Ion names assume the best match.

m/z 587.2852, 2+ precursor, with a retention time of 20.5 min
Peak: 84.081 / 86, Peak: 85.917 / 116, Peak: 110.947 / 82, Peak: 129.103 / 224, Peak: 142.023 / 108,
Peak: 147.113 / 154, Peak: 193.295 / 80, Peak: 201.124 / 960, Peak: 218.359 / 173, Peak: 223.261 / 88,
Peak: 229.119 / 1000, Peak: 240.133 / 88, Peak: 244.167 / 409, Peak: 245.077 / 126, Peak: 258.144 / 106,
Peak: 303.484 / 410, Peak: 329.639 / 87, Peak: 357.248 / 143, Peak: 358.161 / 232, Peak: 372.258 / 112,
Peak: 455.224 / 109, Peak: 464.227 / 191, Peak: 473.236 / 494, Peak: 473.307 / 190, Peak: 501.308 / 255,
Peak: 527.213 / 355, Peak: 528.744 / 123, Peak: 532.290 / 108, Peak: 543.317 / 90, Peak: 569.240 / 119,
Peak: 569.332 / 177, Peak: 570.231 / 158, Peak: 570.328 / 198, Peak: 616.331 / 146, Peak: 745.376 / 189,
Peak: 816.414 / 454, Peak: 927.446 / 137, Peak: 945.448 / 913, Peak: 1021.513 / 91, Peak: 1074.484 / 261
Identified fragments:
| m/z | ion |
|---|---|
| 147.113 | y1 +K |
| 244.167 | y2 +P |
| 372.258 | y3 +K |
| 501.308 | y4 +E |
| 616.331 | y5 +D |
| 745.376 | y6 +E |
| 816.414 | y7 +A |
| 945.448 | y8 +E |
| 473.236 | y8 2+ |
| 1074.484 | y9 +E |
| 229.119 | b2 +VE |
| 358.161 | b3 +E |
| 129.103 | y1-H2O |
| 927.446 | y8-H2O |
| 464.227 | y8-H2O 2+ |
| 528.744 | y9-H2O 2+ |
| 201.124 | a2 |
| 240.133 | int. EK-H2O |
| 245.077 | int. ED |
| 258.144 | int. EK |
| 84.081 | Imm-K-NH3 |
Putative IDs:
1. VEEAEDEKPK (99%)
Mods: none
Calculated mass: 1172.5561 Da
Matched intensity: 70%
Protein: Heat shock protein 83 (Gp93, Q9VAY2)
Species: Drosophila melanogaster
Stretches of unproven order: none

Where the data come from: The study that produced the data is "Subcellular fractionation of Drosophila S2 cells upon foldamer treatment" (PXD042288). This one is from Drosophila melanogaster. The study examines how synthetic foldamers that mimic double-stranded DNA affect the chromatin-bound proteome, with a focus on interference with the origin recognition complex. Drosophila cells were grown with 10 µM foldamer or without foldamer for 48 h, then separated into subcellular fractions for proteomic comparison. Digestion of the proteins employed trypsin. Instrument used: Q Exactive HF. Fragmentation used: HCD.